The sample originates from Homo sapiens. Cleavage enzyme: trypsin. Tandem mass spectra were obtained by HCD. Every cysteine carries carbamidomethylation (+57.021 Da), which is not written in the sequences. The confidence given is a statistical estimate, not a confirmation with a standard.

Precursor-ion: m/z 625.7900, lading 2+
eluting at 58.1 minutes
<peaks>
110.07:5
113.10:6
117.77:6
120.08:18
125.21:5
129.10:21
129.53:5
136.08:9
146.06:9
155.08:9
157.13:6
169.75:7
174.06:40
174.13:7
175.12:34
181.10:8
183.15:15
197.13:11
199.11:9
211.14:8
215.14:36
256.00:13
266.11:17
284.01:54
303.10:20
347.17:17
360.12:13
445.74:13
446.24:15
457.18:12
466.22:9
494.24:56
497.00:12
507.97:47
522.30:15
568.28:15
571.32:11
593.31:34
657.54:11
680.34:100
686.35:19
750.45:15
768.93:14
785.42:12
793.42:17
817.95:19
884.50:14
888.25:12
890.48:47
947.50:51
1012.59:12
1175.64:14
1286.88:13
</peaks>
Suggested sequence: [Carbamyl]-MEGPLSVFGDR
Confidence: 0.90
Runners-up: none in contention
Mass error: -8.5 ppm
Intensity explained: 38%
Measured neutral mass: 1249.565 Da
Order not fixed by the main ion series: M1-E2, G9-D10
Peaks accounted for:
- Imm-F, 120.08
- y1, 175.12
- y3, 347.17
- y8++, 445.74
- y4, 494.24
- y5, 593.31
- y6, 680.34
- y7, 793.42
- y8, 890.48
- y9, 947.50